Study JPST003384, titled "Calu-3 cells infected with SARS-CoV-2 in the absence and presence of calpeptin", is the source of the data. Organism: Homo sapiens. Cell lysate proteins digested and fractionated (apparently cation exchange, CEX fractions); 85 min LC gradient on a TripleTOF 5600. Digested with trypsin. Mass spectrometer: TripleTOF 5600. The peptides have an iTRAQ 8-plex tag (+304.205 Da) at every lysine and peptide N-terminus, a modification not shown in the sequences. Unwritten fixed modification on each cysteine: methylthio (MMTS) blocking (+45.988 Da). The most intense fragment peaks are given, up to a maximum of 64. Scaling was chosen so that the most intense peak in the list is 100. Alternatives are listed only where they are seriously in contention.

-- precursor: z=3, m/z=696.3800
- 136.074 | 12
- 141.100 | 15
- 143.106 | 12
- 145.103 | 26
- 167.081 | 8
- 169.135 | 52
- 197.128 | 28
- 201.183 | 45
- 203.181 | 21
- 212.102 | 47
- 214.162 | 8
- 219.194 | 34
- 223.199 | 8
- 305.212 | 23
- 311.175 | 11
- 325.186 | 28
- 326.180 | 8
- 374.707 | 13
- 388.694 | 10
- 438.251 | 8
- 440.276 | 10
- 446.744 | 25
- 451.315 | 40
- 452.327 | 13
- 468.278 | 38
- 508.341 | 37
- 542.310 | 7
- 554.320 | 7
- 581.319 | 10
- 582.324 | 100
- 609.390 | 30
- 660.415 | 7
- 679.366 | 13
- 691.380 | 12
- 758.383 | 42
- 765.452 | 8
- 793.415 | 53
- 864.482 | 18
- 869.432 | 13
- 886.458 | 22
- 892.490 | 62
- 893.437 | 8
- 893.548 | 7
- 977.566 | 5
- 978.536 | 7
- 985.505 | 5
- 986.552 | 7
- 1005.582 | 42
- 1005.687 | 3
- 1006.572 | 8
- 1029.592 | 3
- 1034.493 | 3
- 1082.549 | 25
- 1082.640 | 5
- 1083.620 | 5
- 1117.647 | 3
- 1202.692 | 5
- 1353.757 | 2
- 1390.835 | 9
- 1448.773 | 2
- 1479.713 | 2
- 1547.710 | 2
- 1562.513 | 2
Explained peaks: 451.315 -> y(1) +K, 508.341 -> y(2) +G, 609.390 -> y(3) +T, 758.383 -> y(4) +C, 886.458 -> y(5) +Q, 985.505 -> y(6) +V, 1082.549 -> y(7) +P, 468.278 -> b(1) +Y, 582.324 -> b(2) +N, 679.366 -> b(3) +P, 793.415 -> b(4) +N, 892.490 -> b(5) +V, 1005.582 -> b(6) +L, 869.432 -> y(5)-NH3, 440.276 -> a(1), 554.320 -> a(2), 169.135 -> int PV-CO, 197.128 -> int PV, 212.102 -> int NP, 311.175 -> int PNV, 325.186 -> int PVQ, 136.074 -> immonium Y, 305.212 -> whole tag
Putative peptide: YNPNVLPVQCTGK
Estimated confidence: confident, 99%
Competing matches: -
Molecular formula: C78[13C]14H151N23[15N]2O25S2 | Precursor mass error: +0.8 ppm | Explained intensity: 65% | Backbone bonds with an ion: 12 of 12 | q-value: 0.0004